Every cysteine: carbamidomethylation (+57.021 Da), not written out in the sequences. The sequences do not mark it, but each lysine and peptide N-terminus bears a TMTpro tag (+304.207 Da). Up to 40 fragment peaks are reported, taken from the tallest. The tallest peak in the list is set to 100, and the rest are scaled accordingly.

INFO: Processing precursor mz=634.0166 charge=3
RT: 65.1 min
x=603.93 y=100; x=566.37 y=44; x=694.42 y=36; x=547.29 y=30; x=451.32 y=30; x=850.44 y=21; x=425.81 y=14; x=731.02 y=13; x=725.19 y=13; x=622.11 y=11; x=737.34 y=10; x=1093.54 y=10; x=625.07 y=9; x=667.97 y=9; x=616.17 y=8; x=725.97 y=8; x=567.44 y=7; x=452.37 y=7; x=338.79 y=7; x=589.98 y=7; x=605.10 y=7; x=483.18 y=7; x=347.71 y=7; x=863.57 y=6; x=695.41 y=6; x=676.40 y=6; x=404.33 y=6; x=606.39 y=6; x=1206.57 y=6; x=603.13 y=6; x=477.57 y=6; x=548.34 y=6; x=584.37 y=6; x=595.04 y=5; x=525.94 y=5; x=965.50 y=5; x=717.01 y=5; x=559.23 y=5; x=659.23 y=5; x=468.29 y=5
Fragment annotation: y(1) +K at 451.32 | y(2) +D at 566.37 | y(3) +Q at 694.42 | y(3)++ at 347.71 | y(4)++ +L at 404.33 | y(5)++ +Q at 468.29 | y(6)++ +D at 525.94 | b(3) +ATE at 606.39 | b(4) +M at 737.34 | b(5) +I at 850.44 | b(5)++ at 425.81 | b(6) +D at 965.50 | b(6)++ at 483.18 | b(7) +Q at 1093.54 | b(7)++ at 547.29 | b(8) +L at 1206.57 | b(8)++ at 603.93 | b(9)++ +Q at 667.97 | b(10)++ +D at 725.19 | y(3)-H2O at 676.40 | y(1) isotope at 452.37 | y(2) isotope at 567.44 | y(3) isotope at 695.41
Candidate: ATEMIDQLQDK
Reliability: 0.99
Other contenders: none found
Modified residues: only the fixed ones
Molecular formula: C69[13C]14H140N16[15N]4O27S
Calculated monoisotopic mass: 1899.0269 Da
Mass error: +0.6 ppm
Intensity explained: 76%
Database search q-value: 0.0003
From protein: Nesprin-1 (SYNE1, Q8NF91)
Protein positions: 5223-5233
Organism: Homo sapiens
Order not shown by the fragments: A1-E3

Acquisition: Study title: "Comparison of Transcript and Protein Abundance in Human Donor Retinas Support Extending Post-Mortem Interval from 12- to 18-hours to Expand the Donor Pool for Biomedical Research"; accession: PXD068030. Sample: Homo sapiens. The protease used was trypsin. Which instrument and fragmentation? Orbitrap Eclipse and CID. The fragment scans are low resolution (about ±0.5 m/z).